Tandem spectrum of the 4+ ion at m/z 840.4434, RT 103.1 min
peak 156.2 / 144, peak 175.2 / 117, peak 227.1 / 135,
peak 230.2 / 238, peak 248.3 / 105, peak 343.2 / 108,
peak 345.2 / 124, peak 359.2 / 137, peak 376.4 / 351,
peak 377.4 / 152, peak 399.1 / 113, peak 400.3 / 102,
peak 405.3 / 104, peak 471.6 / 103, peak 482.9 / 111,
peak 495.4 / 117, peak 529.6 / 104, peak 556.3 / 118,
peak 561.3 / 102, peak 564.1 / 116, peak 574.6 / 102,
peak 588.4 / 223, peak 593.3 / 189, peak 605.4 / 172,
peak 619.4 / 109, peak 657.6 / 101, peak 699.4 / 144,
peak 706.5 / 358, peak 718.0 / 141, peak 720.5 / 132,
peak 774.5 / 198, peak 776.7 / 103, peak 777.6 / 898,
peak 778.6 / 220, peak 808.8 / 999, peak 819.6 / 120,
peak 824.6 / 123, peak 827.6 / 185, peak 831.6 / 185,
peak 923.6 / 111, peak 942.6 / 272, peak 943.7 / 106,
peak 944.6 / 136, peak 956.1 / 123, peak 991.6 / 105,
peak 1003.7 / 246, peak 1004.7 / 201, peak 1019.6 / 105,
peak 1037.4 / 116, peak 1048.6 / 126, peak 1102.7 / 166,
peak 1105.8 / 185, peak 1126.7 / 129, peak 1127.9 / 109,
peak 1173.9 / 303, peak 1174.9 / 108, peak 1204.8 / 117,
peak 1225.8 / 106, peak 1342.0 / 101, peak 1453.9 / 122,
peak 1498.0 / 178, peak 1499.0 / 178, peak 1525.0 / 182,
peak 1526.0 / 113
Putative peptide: [+229.1629]-ESFLAPSSGVQPTLAM[+15.9949]PNIAVGQNVTVTER
How sure: 90%
Other possibilities: -
Modifications: a TMT 6/10/11-plex tag on the N-terminus and oxidation on M16
Chemical formula: C143[13C]4H241N38[15N]O48S
Calculated mass: 3357.7441 Da
Protein: Desmoglein-2 (DSG2, Q14126)
Observed mass: 3357.744 Da
Explained peaks:
y1 175.2
y3 405.3
y5 605.4
y9 1003.7
y10 1102.7
y11 1173.9
y14 1498.0
b1 359.2
b3 593.3
b4 706.5
b5 777.6
b8 1048.6
b9 1105.8
b10 1204.8
b18^2+ 1037.4
y5-17 588.4
b5 isotope 778.6
y9 isotope 1004.7
y11 isotope 1174.9
y14 isotope 1499.0

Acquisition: Sample from Homo sapiens. Digest: trypsin. Recorded with HCD fragmentation (instrument: Orbitrap Fusion). MS2 resolution: low (0.5 m/z tolerance).